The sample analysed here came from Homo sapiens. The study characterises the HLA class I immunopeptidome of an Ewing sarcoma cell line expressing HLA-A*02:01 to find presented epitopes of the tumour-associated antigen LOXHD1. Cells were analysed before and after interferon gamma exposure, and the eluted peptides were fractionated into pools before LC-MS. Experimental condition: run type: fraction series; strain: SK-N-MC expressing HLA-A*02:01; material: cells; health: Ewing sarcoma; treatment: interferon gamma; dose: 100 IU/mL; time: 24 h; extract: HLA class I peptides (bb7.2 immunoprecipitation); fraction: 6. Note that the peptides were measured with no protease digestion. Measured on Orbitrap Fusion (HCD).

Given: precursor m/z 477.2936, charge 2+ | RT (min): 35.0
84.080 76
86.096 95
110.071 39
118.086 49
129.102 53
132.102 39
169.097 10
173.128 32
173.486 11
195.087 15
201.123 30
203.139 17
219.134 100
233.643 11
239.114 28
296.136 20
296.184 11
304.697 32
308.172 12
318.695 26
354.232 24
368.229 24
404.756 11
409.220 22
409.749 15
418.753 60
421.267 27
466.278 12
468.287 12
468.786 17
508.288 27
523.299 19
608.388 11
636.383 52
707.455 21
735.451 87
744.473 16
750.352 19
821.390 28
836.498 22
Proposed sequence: KVTHGLVTV [65%]; KVTHAVVTV [30%]
Neutral mass: 952.573 Da
Fragment ions for the leading candidate: {"84.080": "K-NH3 immonium", "86.096": "L/I immonium", "110.071": "H immonium", "118.086": "y(1)", "195.087": "int HG", "201.123": "y(2)-H2O", "219.134": "y(2)", "233.643": "b(4)++", "239.114": "int TH", "296.136": "int THG", "308.172": "int HGL", "318.695": "b(6)++", "368.229": "b(7)++", "409.220": "int THGL", "409.749": "b(8)-H2O++", "418.753": "b(8)++", "466.278": "b(4)", "468.287": "precursor-H2O++", "523.299": "b(5)", "608.388": "a(6)", "636.383": "b(6)", "707.455": "a(7)", "735.451": "b(7)", "836.498": "b(8)"}